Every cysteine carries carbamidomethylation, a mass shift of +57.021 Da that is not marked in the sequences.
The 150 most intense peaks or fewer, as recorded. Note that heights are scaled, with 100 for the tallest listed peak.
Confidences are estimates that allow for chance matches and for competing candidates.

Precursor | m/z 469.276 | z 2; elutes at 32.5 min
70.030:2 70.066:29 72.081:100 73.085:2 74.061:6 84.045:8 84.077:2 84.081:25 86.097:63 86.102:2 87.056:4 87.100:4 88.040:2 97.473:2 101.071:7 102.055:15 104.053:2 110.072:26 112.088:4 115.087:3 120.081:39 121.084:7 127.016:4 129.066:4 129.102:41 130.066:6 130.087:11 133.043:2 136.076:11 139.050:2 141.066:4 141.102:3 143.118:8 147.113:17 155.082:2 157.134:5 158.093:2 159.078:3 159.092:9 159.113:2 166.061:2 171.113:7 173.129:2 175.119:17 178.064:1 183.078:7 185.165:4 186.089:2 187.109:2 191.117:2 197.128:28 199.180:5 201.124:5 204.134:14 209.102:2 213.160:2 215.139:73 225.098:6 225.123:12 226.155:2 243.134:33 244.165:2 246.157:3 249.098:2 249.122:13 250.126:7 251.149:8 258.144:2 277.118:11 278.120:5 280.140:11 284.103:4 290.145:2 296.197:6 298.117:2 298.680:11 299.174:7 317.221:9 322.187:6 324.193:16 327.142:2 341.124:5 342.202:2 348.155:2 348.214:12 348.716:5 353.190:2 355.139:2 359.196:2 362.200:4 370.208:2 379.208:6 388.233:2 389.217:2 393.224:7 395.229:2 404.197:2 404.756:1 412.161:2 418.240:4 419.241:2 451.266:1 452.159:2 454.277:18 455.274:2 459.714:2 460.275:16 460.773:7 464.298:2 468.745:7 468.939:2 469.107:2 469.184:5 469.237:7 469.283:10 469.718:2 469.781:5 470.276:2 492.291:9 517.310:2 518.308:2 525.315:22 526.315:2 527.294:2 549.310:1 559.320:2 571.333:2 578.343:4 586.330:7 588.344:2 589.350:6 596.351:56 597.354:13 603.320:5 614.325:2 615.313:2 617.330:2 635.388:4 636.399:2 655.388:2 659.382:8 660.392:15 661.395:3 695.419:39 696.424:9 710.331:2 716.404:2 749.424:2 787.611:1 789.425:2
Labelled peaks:
  147.11 y1+ +K
  204.13 y2+ +G
  317.22 y3+ +L
  454.28 y4+ +H
  525.32 y5+ +A
  596.35 y6+ +A
  298.68 y6++
  695.42 y7+ +V
  348.21 y7++
  404.76 y8++ +L
  243.13 b2+ +EL
  342.20 b3+ +V
  129.10 y1-H2O+
  130.09 y1-NH3+
  187.11 y2-NH3+
  225.12 b2-H2O+
  324.19 b3-H2O+
  395.23 b4-H2O+
  603.32 b6-H2O+
  716.40 b7-H2O+
  102.06 a1+
  215.14 a2+
  460.28 p-H2O++
  143.12 int VA-CO
  171.11 int VA
  185.17 int LV-CO
  209.10 int AH
  213.16 int LV
  251.15 int HL
  280.14 int AAH
  322.19 int AHL
  379.21 int VAAH
  393.22 int AAHL
  72.08 imm V
  84.05 imm E-H2O
  84.08 imm K-NH3
  86.10 imm L/I
  110.07 imm H
  73.09 imm V isotope
  87.10 imm L/I isotope
  348.72 y7++ isotope
  460.77 p-H2O++ isotope
  526.32 y5+ isotope
  597.35 y6+ isotope
  696.42 y7+ isotope
Top hit: ELVAAHLGK (0.99)
Modifications: none; Elemental formula: C42H72N12O12; Matched intensity: 61%; Backbone bonds with an ion: 8 of 8; Measured neutral mass: 936.537 Da; Order not shown by the fragments: none

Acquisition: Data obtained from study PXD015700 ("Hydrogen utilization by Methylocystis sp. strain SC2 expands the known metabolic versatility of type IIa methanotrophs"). The sample derives from Methylocystis hydrogenophila. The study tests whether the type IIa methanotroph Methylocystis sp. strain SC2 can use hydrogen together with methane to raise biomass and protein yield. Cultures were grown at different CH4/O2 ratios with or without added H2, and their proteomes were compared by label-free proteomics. enzyme=trypsin. Spectrometer: Q Exactive.